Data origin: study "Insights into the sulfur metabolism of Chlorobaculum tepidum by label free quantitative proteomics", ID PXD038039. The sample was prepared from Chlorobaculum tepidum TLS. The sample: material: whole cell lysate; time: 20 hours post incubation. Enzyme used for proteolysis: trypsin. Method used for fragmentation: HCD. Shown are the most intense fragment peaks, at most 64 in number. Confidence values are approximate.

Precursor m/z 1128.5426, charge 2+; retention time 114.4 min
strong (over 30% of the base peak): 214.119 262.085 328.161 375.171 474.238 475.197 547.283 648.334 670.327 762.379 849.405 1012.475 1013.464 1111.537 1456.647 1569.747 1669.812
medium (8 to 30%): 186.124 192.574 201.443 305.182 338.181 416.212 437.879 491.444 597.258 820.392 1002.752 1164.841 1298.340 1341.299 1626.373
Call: NVNM[+15.9949]LVLDTEVYSNTGGQASK
Confidence: 0.99
Modifications: oxidation on M4 | Formula: C94H154N26O36S | Calculated monoisotopic mass: 2255.0740 Da | Share of listed intensity explained: 70% | Bond coverage: 12 of 20 | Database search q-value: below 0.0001 | Protein match: Pyruvate flavodoxin/ferrodoxin oxidoreductase (nifJ, Q8KC02) | Location: 995-1015 | Protein's organism: Chlorobaculum tepidum | Measured neutral mass: 2255.071 Da
Peak labels: 305.182 y3; 547.283 y6; 648.334 y7; 762.379 y8; 849.405 y9; 1012.475 y10; 1111.537 y11; 1456.647 y14; 1569.747 y15; 214.119 b2; 328.161 b3; 475.197 b4; 416.212 y4-NH3; 670.327 b6-NH3; 186.124 a2; 262.085 NM[+15.9949] internal; 375.171 NM[+15.9949]L internal; 474.238 VNM[+15.9949]L internal